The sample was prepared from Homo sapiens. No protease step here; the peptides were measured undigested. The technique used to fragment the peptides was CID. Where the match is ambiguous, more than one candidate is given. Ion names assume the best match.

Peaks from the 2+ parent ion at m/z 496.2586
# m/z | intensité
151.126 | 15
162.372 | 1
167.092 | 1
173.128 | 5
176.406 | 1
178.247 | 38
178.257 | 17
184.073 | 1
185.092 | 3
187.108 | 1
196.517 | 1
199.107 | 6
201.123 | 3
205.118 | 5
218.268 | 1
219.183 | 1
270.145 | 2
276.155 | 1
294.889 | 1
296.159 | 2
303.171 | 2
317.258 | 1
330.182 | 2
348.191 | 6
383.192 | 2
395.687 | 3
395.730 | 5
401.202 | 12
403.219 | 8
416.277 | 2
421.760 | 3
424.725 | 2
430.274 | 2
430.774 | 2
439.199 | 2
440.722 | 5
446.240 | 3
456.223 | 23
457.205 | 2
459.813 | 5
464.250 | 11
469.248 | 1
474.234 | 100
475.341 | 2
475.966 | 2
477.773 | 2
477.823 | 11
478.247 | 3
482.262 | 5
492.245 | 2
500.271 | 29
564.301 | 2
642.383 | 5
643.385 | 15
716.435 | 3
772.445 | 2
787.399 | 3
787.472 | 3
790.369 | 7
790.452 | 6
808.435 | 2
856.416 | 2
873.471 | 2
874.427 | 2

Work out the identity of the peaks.
173.128  a2
185.092  int. SP
187.108  y2-H2O
199.107  int. PT
201.123  b2
205.118  y2
296.159  int. PPT
330.182  b3-H2O
348.191  b3
383.192  int. SPPT
403.219  y4
464.250  a5
474.234  b5-H2O
482.262  y5-H2O
492.245  b5
500.271  y5
787.399  b8
856.416  b9-H2O
874.427  b9

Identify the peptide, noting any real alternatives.
SLFGSPPTSV (confident, 99%)